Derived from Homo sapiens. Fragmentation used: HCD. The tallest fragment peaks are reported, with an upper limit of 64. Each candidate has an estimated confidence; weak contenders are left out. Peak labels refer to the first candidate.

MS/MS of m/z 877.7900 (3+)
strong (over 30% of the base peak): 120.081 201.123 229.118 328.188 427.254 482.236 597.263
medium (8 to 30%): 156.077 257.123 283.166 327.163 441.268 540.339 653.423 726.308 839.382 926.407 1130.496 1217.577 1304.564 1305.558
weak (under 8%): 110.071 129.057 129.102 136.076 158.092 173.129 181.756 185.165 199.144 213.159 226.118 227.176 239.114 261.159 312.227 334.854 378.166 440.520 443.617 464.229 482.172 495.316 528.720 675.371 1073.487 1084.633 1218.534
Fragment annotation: 156.077 -> y1 +H, 257.123 -> y2 +T, 482.236 -> y4 +PQ, 597.263 -> y5 +D, 726.308 -> y6 +E, 839.382 -> y7 +L, 926.407 -> y8 +S, 1073.487 -> y9 +F, 1130.496 -> y10 +G, 1304.564 -> y12 +SS, 229.118 -> b2 +DL, 328.188 -> b3 +V, 427.254 -> b4 +V, 540.339 -> b5 +L, 653.423 -> b6 +L, 239.114 -> y2-H2O, 464.229 -> y4-H2O, 201.123 -> a2, 185.165 -> int(LV-CO), 199.144 -> int(VV), 213.159 -> int(LV), 226.118 -> int(PQ), 227.176 -> int(LL), 261.159 -> int(LF), 312.227 -> int(LVV), 327.163 -> int(PQT), 378.166 -> int(FET), 110.071 -> Imm-H, 120.081 -> Imm-F, 1305.558 -> y12+i
Ranking:
#1 DLVVLLFETALLSSGFSLEDPQTH - secure, 99%
Mods: none
Calculated monoisotopic mass: 2630.3479 Da
Error: +0.1 ppm
Residues whose order the peaks leave open: D1-L2, F7-L12, P21-Q22